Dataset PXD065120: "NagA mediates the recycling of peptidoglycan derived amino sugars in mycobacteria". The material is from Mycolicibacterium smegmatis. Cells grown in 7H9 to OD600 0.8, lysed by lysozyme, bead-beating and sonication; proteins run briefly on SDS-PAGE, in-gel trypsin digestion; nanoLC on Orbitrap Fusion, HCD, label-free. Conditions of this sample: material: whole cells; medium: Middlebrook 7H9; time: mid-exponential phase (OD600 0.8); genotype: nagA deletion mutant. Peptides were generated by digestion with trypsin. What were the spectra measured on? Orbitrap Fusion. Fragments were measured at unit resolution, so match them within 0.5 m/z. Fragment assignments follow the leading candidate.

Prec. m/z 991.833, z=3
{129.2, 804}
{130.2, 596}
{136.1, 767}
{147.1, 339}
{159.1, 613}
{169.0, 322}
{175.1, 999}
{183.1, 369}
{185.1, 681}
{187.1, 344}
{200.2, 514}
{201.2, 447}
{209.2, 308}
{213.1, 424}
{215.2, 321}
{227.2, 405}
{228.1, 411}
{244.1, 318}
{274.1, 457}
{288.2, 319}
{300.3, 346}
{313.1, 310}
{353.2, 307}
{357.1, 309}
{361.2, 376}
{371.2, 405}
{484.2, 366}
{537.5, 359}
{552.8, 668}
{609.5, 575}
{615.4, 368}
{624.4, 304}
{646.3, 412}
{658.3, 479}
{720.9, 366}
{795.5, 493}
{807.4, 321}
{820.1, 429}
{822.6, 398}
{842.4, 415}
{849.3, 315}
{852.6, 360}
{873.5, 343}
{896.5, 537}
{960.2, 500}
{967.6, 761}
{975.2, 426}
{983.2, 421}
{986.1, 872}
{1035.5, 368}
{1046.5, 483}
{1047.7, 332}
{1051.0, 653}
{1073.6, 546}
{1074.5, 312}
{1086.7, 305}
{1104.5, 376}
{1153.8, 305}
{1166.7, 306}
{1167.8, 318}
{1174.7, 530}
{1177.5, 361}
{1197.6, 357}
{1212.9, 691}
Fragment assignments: 175.1 = y1, 288.2 = y2, 658.3 = y5, 795.5 = y6, 896.5 = y7, 967.6 = y8, 1104.5 = y9, 1051.0 = y18 2+, 1177.5 = y20 2+, 1212.9 = y21 2+, 274.1 = b3, 873.5 = b8, 986.1 = precursor-H2O 3+, 136.1 = Y immonium, 159.1 = W immonium
Top hit: DGTYLADHVIIDEAQDLHATHWALLR
ID confidence: very strong, 99%
Modified residues: none | Theoretical neutral mass: 2972.4781 Da | Explained intensity: 31% | Protein match: DNA 3'-5' helicase (MSMEG_1255, A0QRV8) | Protein positions: 479-504 | Organism: Mycolicibacterium smegmatis | Stretches of unproven order: D1-T3, Y4-L5, D7-H8, V9-L17, W22-L24